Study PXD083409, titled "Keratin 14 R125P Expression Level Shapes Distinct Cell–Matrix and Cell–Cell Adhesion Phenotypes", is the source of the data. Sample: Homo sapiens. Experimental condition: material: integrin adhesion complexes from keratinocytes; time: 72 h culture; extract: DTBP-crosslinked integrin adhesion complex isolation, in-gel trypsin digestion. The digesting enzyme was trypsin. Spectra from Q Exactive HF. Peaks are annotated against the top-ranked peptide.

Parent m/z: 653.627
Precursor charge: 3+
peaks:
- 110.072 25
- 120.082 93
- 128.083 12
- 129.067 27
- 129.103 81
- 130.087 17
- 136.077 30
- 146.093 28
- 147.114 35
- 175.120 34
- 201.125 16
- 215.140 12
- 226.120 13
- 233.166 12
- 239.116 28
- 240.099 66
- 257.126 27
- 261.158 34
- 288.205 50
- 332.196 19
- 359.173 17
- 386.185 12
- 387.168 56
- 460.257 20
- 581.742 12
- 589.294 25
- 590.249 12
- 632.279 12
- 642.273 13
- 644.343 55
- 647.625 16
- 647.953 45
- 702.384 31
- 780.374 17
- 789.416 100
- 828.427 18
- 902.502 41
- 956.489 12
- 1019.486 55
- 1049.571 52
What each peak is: none
Possible identities: no reliable match